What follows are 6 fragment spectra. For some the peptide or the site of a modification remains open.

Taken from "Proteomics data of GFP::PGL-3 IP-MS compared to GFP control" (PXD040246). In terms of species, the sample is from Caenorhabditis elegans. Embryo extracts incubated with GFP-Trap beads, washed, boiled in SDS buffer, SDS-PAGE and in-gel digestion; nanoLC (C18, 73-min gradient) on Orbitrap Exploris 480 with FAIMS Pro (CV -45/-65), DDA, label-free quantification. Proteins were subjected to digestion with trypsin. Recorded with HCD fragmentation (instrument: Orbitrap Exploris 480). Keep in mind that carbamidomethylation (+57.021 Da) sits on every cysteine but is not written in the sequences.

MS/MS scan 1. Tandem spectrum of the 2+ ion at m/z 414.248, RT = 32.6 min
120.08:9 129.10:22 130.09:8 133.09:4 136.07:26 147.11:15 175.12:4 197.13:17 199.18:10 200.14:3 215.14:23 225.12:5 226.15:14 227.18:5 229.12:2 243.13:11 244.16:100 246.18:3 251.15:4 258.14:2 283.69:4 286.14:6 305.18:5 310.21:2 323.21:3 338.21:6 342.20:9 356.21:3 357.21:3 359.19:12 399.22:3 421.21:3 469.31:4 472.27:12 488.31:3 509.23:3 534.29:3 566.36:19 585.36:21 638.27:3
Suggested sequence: ELLIDPK
Chance of being right: 0.85
Competing matches: something else [0.15]
Modifications: none | Chemical formula: C38H66N8O12 | Explained intensity: 67% | Backbone bonds with an ion: 5 of 6 | Species: Caenorhabditis elegans
Peak annotations: {"129.10": "y1-H2O+", "130.09": "y1-NH3+", "147.11": "y1+", "199.18": "internal LL-CO", "215.14": "a2+", "225.12": "b2-H2O+", "226.15": "y2-H2O+", "227.18": "internal LL", "229.12": "internal ID", "243.13": "b2+", "244.16": "y2+", "338.21": "b3-H2O+", "342.20": "internal LID", "356.21": "b3+", "359.19": "y3+", "472.27": "y4+", "585.36": "y5+"}

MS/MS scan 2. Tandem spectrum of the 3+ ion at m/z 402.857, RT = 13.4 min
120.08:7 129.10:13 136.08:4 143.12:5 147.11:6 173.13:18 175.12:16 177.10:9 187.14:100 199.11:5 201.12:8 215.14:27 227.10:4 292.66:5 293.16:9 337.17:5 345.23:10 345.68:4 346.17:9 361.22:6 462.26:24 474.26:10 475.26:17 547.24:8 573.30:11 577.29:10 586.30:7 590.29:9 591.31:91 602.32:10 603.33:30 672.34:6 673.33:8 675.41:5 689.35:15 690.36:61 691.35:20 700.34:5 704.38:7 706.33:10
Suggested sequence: no peptide assigned

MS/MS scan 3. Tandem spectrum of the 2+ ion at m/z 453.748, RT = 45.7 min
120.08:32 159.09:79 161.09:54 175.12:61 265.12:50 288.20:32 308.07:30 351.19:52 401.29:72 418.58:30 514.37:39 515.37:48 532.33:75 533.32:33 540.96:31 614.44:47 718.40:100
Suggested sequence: STWMILR
Chance of being right: 0.95
Competing matches: nothing close
Modifications: none | Chemical formula: C41H67N11O10S | Explained intensity: 61% | Backbone bonds with an ion: 5 of 6 | Species: Caenorhabditis elegans
Peak annotations: {"159.09": "imm. W", "161.09": "a2+", "175.12": "y1+", "288.20": "y2+", "351.19": "y5-NH3++", "401.29": "y3+", "532.33": "y4+", "718.40": "y5+"}

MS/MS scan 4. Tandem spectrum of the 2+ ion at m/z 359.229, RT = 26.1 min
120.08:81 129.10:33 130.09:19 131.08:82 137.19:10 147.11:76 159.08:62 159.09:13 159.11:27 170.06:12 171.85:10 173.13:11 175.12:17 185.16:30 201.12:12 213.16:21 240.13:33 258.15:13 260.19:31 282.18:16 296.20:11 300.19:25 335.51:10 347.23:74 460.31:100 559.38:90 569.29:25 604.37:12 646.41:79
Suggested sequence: ASVISLK
Chance of being right: 0.95
Competing matches: nothing close
Modifications: none | Chemical formula: C32H60N8O10 | Explained intensity: 78% | Backbone bonds with an ion: 6 of 6 | Species: Caenorhabditis elegans
Peak annotations: {"129.10": "y1-H2O+", "130.09": "y1-NH3+", "131.08": "a2+", "147.11": "y1+", "159.08": "b2+", "173.13": "internal IS-CO", "185.16": "internal VI-CO", "201.12": "internal IS", "213.16": "internal VI", "240.13": "b3-H2O+", "258.15": "b3+", "260.19": "y2+", "282.18": "internal SVI-H2O", "300.19": "internal SVI", "347.23": "y3+", "460.31": "y4+", "559.38": "y5+", "646.41": "y6+"}

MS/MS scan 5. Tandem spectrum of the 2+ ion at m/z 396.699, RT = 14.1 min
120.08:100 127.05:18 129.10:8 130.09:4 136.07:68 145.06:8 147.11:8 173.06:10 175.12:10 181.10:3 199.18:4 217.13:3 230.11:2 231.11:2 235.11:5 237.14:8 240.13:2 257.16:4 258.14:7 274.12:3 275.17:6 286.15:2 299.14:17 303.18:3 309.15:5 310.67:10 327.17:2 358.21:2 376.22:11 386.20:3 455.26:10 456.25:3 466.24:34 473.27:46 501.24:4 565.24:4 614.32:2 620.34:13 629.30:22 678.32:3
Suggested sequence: GDFPTQK
Chance of being right: 0.95
Competing matches: nothing close
Modifications: none | Chemical formula: C35H53N9O12 | Explained intensity: 54% | Backbone bonds with an ion: 5 of 6
Peak annotations: {"120.08": "imm. F", "129.10": "y1-H2O+", "130.09": "y1-NH3+", "145.06": "a2+", "147.11": "y1+", "173.06": "b2+", "230.11": "internal TQ", "237.14": "y4++", "257.16": "y2-H2O+", "258.14": "y2-NH3+", "275.17": "y2+", "310.67": "y5++", "358.21": "y3-H2O+", "376.22": "y3+", "455.26": "y4-H2O+", "473.27": "y4+", "620.34": "y5+"}

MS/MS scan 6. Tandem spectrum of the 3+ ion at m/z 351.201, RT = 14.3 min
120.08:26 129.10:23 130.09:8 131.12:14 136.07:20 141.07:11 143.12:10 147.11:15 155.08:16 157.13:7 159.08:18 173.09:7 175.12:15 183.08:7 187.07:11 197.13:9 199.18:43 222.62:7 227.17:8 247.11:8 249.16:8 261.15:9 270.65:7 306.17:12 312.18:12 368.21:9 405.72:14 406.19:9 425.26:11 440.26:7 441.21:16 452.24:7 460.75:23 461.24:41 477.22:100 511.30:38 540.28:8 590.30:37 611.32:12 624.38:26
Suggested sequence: QIGGGLHELK
Chance of being right: 0.45
Competing matches: something else [0.55]
Peak annotations: {"129.10": "y1-H2O+", "130.09": "y1-NH3+", "147.11": "y1+", "368.21": "y7-H2O++", "405.72": "y8++"}